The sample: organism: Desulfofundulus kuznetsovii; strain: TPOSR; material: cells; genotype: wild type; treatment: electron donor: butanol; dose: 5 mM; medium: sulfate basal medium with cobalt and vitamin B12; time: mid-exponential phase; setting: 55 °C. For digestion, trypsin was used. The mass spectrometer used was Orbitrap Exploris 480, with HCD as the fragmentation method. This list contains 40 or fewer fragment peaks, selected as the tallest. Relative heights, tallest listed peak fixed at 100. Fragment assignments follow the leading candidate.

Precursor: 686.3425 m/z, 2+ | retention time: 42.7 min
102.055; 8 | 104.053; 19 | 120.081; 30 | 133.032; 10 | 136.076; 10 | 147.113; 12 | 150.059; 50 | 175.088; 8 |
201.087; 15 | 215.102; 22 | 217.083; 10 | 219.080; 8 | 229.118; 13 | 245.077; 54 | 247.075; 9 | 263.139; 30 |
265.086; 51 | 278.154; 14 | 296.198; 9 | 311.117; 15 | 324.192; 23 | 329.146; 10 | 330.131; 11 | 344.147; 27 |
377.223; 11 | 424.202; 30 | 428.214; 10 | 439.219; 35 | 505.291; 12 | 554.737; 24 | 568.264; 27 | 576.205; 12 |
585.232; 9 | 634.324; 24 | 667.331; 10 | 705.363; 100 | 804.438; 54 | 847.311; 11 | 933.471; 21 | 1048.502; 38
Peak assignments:
imm. E 102.055
imm. M 104.053
y1 147.113
AE internal 201.087
VD internal 215.102
DE-CO internal 217.083
EV internal 229.118
DE internal 245.077
y2 278.154
a3 296.198
b3 324.192
AEQ internal 329.146
VDE internal 344.147
y3 377.223
VAEQ internal 428.214
b4 439.219
b5 568.264
y5 634.324
b6 667.331
y6 705.363
y7 804.438
y8 933.471
y9 1048.502
Match: [-17.0265]-QLVDEVAEQVMK
Confidence: 90%
Lower-ranked matches: -
Modified residues: cyclisation to pyroglutamate on the N-terminus
Error: -3.4 ppm
Intensity explained: 63%
Cleavages seen: 8 of 11
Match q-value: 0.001
Measured neutral mass: 1370.670 Da
Residues the ladder does not order: Q1-V3, E8-Q9